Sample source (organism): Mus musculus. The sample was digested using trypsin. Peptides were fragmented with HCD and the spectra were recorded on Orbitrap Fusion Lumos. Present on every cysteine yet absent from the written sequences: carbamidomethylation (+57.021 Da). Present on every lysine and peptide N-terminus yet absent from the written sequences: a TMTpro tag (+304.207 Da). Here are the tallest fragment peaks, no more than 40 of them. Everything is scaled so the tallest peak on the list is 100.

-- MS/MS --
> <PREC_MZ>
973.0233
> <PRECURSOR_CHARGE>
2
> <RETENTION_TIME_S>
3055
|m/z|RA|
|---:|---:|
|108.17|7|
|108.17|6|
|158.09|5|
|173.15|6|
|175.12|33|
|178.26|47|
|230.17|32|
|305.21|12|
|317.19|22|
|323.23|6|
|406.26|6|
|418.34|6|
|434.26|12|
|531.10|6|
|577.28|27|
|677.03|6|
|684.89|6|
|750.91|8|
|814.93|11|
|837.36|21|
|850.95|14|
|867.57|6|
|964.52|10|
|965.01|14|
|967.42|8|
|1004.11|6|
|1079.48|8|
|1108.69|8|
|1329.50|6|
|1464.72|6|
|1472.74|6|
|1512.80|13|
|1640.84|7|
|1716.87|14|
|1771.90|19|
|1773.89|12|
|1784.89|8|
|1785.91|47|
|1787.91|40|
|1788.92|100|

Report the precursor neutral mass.
In daltons, 1944.032, from (m/z − 1.00728) × 2.

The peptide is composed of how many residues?
Residue count: 11.

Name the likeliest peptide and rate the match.
EKLEMEMEAAR
Probability correct: 99%

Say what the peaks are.
175.12 (y1), 317.19 (y3), 577.28 (y5), 837.36 (y7), 1079.48 (y9), 434.26 (b1), 1108.69 (b4), 684.89 (b6++), 814.93 (b8++), 158.09 (y1-NH3), 406.26 (a1), 964.52 (precursor-NH3++), 305.21 (whole tag)

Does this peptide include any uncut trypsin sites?
1 altogether: after K2.

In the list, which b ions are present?
b1, b4, b6 and b8.